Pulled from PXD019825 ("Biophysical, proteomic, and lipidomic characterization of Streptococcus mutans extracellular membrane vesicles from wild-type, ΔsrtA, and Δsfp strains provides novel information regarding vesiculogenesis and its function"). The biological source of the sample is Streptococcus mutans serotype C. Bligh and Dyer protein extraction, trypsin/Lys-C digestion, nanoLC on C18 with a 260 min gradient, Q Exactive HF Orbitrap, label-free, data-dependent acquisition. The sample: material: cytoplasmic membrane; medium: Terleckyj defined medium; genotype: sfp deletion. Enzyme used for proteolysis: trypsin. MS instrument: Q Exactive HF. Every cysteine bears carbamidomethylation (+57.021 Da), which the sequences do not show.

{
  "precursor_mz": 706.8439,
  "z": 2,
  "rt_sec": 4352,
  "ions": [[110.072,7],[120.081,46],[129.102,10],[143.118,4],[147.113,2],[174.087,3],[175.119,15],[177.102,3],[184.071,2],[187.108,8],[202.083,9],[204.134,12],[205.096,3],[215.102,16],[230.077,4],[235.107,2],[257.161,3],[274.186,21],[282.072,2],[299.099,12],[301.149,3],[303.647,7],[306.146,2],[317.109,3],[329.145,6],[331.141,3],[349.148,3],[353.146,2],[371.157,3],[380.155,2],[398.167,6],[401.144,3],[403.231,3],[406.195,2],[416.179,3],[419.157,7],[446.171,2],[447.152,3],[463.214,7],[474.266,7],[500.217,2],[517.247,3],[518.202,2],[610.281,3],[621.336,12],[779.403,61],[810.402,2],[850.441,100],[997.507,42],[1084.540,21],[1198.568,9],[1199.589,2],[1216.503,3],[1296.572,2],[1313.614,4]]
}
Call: VDNSFAASFAEVR (secure)
Modified residues: none
Calculated mass: 1411.6732 Da
Error: +0.0 ppm
Explained intensity: 79%
Backbone bonds with an ion: 11 of 12
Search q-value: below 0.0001
Protein: VOC family protein (IGS65_000360, A0AAX1K365)
Order taken from the database: A7-S8
Interpreted peaks: [(850.44, "y8"), (779.40, "y7"), (120.08, "F immonium"), (997.51, "y9"), (274.19, "y2"), (1084.54, "y10"), (215.10, "b2"), (175.12, "y1"), (299.10, "internal-DNS-H2O"), (621.34, "y5"), (202.08, "internal-NS"), (187.11, "a2"), (474.27, "y4"), (329.15, "b3"), (398.17, "b4-H2O"), (230.08, "internal-DN"), (1313.61, "y12"), (317.11, "internal-DNS"), (349.15, "internal-NSF"), (331.14, "internal-NSF-H2O"), (416.18, "b4"), (301.15, "a3"), (257.16, "y2-NH3"), (403.23, "y3"), (174.09, "internal-NS-CO"), (306.15, "internal-SFA"), (1296.57, "y12-NH3"), (235.11, "internal-SF"), (184.07, "internal-NS-H2O")]
Another precursor seems to contribute: FGINGSGMHCNMSLFGSDGK (3+, m/z 705.97): y1 147.11, y2 204.13, b2 205.10, y4 406.20, y5 463.21, y6 610.28, y8 810.40